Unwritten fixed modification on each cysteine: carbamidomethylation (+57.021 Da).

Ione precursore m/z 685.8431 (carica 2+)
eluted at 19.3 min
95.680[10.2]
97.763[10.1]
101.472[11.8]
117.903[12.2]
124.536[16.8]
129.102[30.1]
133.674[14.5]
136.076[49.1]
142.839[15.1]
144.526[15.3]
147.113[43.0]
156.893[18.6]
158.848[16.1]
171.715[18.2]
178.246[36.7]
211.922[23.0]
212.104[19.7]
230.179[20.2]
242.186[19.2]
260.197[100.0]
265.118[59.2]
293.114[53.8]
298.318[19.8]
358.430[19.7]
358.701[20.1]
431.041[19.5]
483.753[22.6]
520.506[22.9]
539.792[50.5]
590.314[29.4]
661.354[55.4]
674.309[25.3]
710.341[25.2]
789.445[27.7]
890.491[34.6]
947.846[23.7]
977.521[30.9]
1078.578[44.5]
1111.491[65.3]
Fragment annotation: 129.102 is y1-H2O | 136.076 is immonium Y | 147.113 is y1 | 242.186 is y2-H2O | 260.197 is y2 | 265.118 is a2 | 293.114 is b2 | 539.792 is y11++ | 590.314 is y6 | 661.354 is y7 | 710.341 is b6 | 789.445 is y8 | 890.491 is y9 | 977.521 is y10 | 1078.578 is y11 | 1111.491 is b11
Top hit: YETSTKAGGTDIK - almost certain
Mods: none
Formula: C58H95N15O23
Calculated monoisotopic mass: 1369.6725 Da
Mass error: -0.6 ppm
Bond coverage: 8 of 12
Observed mass: 1369.672 Da

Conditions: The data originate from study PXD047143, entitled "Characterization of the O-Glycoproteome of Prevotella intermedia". Material from Prevotella intermedia ATCC 25611 = DSM 20706 was analysed. The sample: strain: ATCC 25611. Proteins were proteolysed with trypsin. Measurements were performed with Orbitrap Fusion Lumos as the instrument.